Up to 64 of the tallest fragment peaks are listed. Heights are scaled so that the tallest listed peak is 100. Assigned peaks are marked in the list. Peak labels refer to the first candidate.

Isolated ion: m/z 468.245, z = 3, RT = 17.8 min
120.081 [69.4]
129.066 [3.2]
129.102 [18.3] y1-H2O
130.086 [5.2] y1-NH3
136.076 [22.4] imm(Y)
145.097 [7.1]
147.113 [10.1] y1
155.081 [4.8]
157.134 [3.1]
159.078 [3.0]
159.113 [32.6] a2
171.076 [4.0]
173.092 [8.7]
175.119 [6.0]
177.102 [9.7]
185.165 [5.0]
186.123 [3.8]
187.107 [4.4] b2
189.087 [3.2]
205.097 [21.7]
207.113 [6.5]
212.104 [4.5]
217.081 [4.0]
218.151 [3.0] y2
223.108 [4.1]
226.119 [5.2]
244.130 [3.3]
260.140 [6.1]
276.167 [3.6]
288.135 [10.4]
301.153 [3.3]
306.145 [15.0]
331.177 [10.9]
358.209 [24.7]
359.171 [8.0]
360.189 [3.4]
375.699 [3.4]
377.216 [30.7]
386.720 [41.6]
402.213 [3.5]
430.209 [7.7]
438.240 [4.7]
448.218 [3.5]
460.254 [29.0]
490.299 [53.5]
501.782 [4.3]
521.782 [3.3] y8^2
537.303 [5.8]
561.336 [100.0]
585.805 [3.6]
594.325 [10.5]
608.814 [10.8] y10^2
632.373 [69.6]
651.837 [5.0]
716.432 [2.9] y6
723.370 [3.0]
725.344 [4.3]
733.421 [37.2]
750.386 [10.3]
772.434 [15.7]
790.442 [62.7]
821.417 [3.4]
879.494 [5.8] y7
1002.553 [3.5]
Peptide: SVSSYYQKEIAK (prob. 0.90)
Chemical formula: C63H99N15O21
Share of listed intensity explained: 13%
Bonds covered: 6 of 11
From protein: TonB-dependent receptor plug (Celly_2141, F0REY7)
Residues: 574-585
Stretches of unproven order: S1-V2, Q7-I10

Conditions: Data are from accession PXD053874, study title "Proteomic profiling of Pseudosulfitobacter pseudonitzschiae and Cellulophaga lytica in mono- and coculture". Organisms in this study: Cellulophaga lytica and Pseudosulfitobacter pseudonitzschiae. Proteins were subjected to digestion with trypsin. Fragmentation by HCD; spectra measured on Orbitrap Exploris 480.